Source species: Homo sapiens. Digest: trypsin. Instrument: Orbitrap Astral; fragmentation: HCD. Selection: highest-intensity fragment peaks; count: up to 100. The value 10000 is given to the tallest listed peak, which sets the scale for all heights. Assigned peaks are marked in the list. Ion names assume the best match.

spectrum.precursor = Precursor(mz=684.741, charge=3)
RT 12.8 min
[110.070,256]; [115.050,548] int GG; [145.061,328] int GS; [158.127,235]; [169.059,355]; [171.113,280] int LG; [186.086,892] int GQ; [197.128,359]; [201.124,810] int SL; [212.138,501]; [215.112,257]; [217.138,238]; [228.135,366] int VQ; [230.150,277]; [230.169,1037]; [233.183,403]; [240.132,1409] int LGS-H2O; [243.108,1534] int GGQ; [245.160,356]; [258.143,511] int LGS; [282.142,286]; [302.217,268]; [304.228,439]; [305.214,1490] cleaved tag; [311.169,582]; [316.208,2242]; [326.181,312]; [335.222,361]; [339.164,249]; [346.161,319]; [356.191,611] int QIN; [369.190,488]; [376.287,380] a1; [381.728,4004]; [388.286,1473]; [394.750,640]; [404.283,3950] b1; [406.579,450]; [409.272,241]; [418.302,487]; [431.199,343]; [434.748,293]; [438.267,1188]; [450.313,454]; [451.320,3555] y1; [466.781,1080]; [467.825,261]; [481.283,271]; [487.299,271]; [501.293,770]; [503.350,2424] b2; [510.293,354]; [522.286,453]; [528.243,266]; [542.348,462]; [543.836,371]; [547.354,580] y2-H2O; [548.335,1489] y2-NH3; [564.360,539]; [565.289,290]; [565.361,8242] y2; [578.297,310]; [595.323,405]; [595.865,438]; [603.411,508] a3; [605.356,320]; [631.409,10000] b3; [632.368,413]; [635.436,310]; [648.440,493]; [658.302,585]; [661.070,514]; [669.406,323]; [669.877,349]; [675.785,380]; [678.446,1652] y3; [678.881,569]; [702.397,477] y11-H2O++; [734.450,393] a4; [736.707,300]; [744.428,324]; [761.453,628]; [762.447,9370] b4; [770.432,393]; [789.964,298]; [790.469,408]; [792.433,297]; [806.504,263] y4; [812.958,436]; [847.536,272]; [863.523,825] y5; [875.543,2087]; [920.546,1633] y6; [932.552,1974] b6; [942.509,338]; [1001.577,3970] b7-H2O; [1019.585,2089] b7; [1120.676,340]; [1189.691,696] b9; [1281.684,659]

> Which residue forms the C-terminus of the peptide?
That is lysine (K).

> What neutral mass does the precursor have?
Take the m/z, subtract 1.00728, multiply what remains by 3, and you get 2051.201 Da.

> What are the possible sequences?
[+304.2071]-VVQMLGSLGGQINK[+304.2071]
Chance of being right: 99%